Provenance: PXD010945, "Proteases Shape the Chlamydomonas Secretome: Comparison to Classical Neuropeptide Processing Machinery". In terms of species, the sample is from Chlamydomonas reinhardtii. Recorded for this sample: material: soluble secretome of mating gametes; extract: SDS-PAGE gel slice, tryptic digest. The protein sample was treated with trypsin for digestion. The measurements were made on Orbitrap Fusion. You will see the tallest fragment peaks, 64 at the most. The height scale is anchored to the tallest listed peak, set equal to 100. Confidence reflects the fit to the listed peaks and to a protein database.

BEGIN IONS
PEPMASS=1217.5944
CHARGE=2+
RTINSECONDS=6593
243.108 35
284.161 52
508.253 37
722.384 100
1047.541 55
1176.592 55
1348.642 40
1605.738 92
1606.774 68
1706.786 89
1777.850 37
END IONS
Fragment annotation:
508.253 → y4
722.384 → y6
1047.541 → y9
1176.592 → y10
1348.642 → y12
1605.738 → y15
1706.786 → y16
284.161 → b3-H2O
243.108 → int NQ
ID: VTTINQATGEAGDEPLDTLGEFR, fairly confident
Modified residues: none
Molecular formula: C103H164N28O40
Calculated monoisotopic mass: 2433.1660 Da
Error: +3.4 ppm
Source protein: MOSC domain-containing protein (ARC, F8UWQ7)
Residues: 254-276
Measured neutral mass: 2433.174 Da